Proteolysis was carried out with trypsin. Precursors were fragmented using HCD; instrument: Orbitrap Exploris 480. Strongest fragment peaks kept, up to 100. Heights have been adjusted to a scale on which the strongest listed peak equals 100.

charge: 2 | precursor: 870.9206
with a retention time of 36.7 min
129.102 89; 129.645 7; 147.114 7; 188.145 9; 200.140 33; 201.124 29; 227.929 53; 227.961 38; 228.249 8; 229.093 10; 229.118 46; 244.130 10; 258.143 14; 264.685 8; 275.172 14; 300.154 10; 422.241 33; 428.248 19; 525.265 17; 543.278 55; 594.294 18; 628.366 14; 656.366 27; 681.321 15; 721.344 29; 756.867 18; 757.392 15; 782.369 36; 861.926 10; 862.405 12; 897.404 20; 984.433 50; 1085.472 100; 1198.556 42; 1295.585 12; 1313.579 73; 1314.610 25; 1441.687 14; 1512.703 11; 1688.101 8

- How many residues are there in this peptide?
  Number of residues: 16.

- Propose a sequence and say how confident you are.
  DLAKDITSDTSGDFQK (near certain, 99%)

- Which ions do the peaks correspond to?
  129.102 is y1-H2O+; 147.114 is y1+; 200.140 is int AK; 201.124 is a2+; 229.118 is b2+; 244.130 is int KD; 258.143 is y2-NH3+; 275.172 is y2+; 300.154 is b3+; 422.241 is y3+; 428.248 is b4+; 525.265 is b5-H2O+; 543.278 is b5+; 594.294 is y5+; 628.366 is a6+; 656.366 is b6+; 681.321 is y6+; 721.344 is y13++; 756.867 is y14++; 782.369 is y7+; 861.926 is p-H2O++; 862.405 is p-NH3++; 897.404 is y8+; 984.433 is y9+; 1085.472 is y10+; 1198.556 is y11+; 1295.585 is y12-H2O+; 1313.579 is y12+; 1441.687 is y13+; 1512.703 is y14+

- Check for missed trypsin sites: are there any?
  1 (after K4).